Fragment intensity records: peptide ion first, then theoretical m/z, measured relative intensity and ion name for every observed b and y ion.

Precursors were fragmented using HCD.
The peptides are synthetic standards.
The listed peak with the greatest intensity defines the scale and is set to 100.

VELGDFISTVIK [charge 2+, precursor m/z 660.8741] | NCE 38
147.11	25	y1
229.12	100	b2
260.20	19	y2
359.27	6	y3
460.31	9	y4
547.34	29	y5
661.32	5	b6
807.50	13	y7
922.52	5	y8
979.55	32	y9
1092.63	17	y10
1221.67	4	y11

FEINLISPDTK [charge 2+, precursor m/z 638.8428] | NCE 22
147.11	3	y1
248.16	15	y2
277.12	100	b2
363.19	1	y3
387.22	1	y7++
390.20	22	b3
444.25	1	y8++
460.24	31	y4
500.79	22	y9++
504.25	20	b4
547.27	73	y5
565.31	2	y10++
617.33	30	b5
660.36	64	y6
730.41	13	b6
773.44	16	y7
817.45	4	b7
887.48	34	y8
914.50	1	b8
1000.57	32	y9
1029.53	2	b9
1129.61	2	y10

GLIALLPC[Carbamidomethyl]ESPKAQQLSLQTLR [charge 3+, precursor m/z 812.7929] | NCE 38
171.11	19	b2
175.12	27	y1
284.20	85	b3
288.20	7	y2
355.23	100	b4
389.25	12	y3
468.32	32	b5
517.31	15	y4
581.40	3	b6
630.39	13	y5
643.38	8	y11++
691.91	30	y12++
717.43	39	y6
735.43	11	y13++
799.95	4	y14++
830.51	30	y7
879.96	14	y15++
928.49	64	y16++
958.57	34	y8
985.03	10	y17++
1041.57	2	y18++
1077.09	2	y19++
1086.63	45	y9
1157.66	62	y10
1285.76	12	y11
1382.81	78	y12
1469.84	29	y13
1598.89	15	y14
1758.92	6	y15
1855.97	7	y16

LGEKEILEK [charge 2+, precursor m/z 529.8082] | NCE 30
147.11	49	y1
171.11	17	b2
276.16	25	y2
300.16	7	b3
380.23	7	y6++
389.24	16	y3
428.25	4	b4
444.76	8	y7++
456.76	1	b8++
473.27	100	y8++
502.32	11	y4
557.29	21	b5
631.37	22	y5
670.38	35	b6
759.46	29	y6
783.46	27	b7
888.50	13	y7
912.50	21	b8
945.53	38	y8

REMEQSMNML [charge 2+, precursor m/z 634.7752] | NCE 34
132.10	13	y1
263.14	15	y2
417.19	7	b3
546.23	25	b4
569.23	8	b9++
674.29	26	b5
761.32	45	b6
892.37	33	b7
1006.41	100	b8

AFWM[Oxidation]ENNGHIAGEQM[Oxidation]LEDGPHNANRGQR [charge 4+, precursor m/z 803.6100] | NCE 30
175.12	6	y1
219.11	24	b2
369.52	4	y10+++
405.19	16	b3
552.22	18	b9++
552.23	18	b4
553.78	100	y10++
611.30	13	y11++
675.82	20	y12++
732.36	32	y13++
805.88	12	y14++
806.38	13	y22+++
844.39	13	y23+++
869.91	7	y15++
887.40	30	y24+++
934.43	8	y16++
936.42	49	y25+++
962.94	26	y17++
998.44	54	y26+++
998.46	54	y18++
1055.00	11	y19++
1106.56	7	y10
1152.04	7	y21++

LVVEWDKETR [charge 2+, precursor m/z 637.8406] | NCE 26
175.12	3	y1
213.16	41	b2
276.17	27	y2
312.23	12	b3
405.21	5	y3
417.71	7	y6++
441.27	11	b4
482.23	14	y7++
531.76	100	y8++
533.30	16	y4
581.30	21	y9++
627.35	3	b5
648.33	19	y5
742.38	4	b6
834.41	36	y6
870.47	1	b7
963.45	40	y7
999.51	14	b8
1062.52	52	y8
1100.56	2	b9
1161.59	1	y9

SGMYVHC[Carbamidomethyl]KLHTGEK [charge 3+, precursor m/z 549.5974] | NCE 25
145.06	13	b2
147.11	6	y1
167.09	1	y3++
276.10	13	b3
276.16	1	y2
286.15	3	y5++
333.18	2	y3
342.69	3	y6++
406.73	1	y7++
434.22	5	y4
439.16	7	b4
482.21	2	b8++
486.75	11	y8++
538.23	4	b5
538.75	6	b9++
555.28	45	y9++
571.28	9	y5
604.81	40	y10++
607.28	6	b10++
657.81	1	b11++
675.29	4	b6
684.37	4	y6
686.35	100	y11++
750.84	19	b13++
751.87	46	y12++
780.38	32	y13++
812.46	1	y7
835.32	1	b7
963.42	2	b8
972.49	3	y8
1076.50	1	b9
1109.55	1	y9

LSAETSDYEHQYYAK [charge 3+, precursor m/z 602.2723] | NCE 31
147.11	26	y1
201.12	52	b2
218.15	27	y2
272.16	3	b3
381.21	23	y3
401.20	4	b4
405.20	8	y6++
544.28	19	y4
551.25	11	y8++
608.77	9	y9++
652.28	39	y10++
672.34	16	y5
702.81	90	y11++
767.33	45	y12++
794.33	13	b13++
802.85	91	y13++
809.39	31	y6
846.36	100	y14++
938.44	19	y7
1101.50	18	y8
1216.53	13	y9
1303.56	18	y10
1404.61	13	y11

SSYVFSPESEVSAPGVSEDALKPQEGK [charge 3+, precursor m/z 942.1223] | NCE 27
147.11	2	y1
338.13	28	b3
437.20	23	b4
558.29	25	y5
584.27	4	b5
671.30	8	b6
727.88	16	y14++
806.91	9	y16++
920.97	3	y18++
964.48	11	y19++
1077.53	100	y21++
1121.05	56	y22++
1194.58	58	y23++
1201.61	10	y11
1244.12	12	y24++
1454.75	24	y14
1612.82	4	y16

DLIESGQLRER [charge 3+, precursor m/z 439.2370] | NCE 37
175.12	40	y1
229.12	29	b2
287.18	3	y4++
304.16	14	y2
342.20	3	b3
351.21	2	y5++
379.72	11	y6++
423.23	87	y7++
460.26	4	y3
487.75	100	y8++
544.30	89	y9++
573.35	3	y4
758.43	2	y6
845.46	9	y7
974.50	4	y8